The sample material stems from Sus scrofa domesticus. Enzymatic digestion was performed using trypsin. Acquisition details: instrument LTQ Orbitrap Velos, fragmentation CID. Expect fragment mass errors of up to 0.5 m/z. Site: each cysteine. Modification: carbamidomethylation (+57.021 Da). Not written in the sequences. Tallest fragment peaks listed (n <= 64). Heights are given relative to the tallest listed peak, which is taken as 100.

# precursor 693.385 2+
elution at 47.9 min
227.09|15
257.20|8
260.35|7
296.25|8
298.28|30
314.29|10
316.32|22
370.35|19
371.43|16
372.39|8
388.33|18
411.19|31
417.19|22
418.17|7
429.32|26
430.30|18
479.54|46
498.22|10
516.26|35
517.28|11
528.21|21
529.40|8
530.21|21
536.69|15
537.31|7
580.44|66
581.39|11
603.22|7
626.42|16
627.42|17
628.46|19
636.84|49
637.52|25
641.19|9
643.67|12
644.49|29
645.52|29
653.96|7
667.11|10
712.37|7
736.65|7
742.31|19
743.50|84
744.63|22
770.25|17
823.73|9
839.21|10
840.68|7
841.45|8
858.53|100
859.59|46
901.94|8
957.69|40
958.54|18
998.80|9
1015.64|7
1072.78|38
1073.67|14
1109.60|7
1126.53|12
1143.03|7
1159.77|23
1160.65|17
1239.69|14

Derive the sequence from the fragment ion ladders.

Precursor m/z 693.385, charge 2+, neutral mass 1384.755 Da.

y ladder (C-terminus first), start = water + proton (19.018):
y2 260.35: +241.33 = possibly K/Q + L/I (order not shown)
y3 388.33: +127.98 = K/Q
y4 516.26: +127.93 = K/Q
y5 644.49: +128.23 = K/Q
y6 743.50: +99.01 = V
y7 858.53: +115.03 = D
y8 957.69: +99.16 = V
y9 1072.78: +115.09 = D
y10 1159.77: +86.99 = S
From: last y ion; to: whole peptide (MH+); difference: 225.99 = possibly E + P, or L/I + L/I (order not shown)

b ions read from the N-terminal end; the starting point is a proton (1.007):
b2 227.09: +226.08 = possibly E + P, or L/I + L/I (order not shown)
b3 314.29: +87.20 = S
b4 429.32: +115.03 = D
b5 528.21: +98.89 = V
b7 742.31: +214.10 = possibly D + V, or L/I + T (order not shown)
b ion 1126.53: +384.22 = an unresolved gap
b ion 1239.69: +113.16 = L/I
Last b ion to MH+ minus water: 128.06 = K/Q

What the steps support is (226.08 Da)SDVDV(K/Q)(K/Q)(K/Q)L(K/Q); they leave the rest open. L stands for leucine or isoleucine, which have the same mass.

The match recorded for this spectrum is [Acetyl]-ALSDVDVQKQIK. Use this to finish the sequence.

- [Acetyl]-AL: calculated 226.132, observed 226.08
The whole peptide comes to 1384.756 Da, against 1384.755 measured.

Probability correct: 99%
Marked peaks:
mz,ion
260.35,y2 +IK
388.33,y3 +Q
516.26,y4 +K
644.49,y5 +Q
743.50,y6 +V
858.53,y7 +D
957.69,y8 +V
479.54,y8²⁺
1072.78,y9 +D
1159.77,y10 +S
580.44,y10²⁺
636.84,y11²⁺ +L
227.09,b2 +[Acetyl]-AL
314.29,b3 +S
429.32,b4 +D
528.21,b5 +V
742.31,b7 +DV
1126.53,b10 +QKQ
1239.69,b11 +I
370.35,y3-H2O
626.42,y5-H2O
627.42,y5-NH3
840.68,y7-H2O
841.45,y7-NH3
296.25,b3-H2O
411.19,b4-H2O
1109.60,b10-NH3
517.28,y4+i
529.40,b5+i
744.63,y6+i
859.59,y7+i
958.54,y8+i
1073.67,y9+i
1160.65,y10+i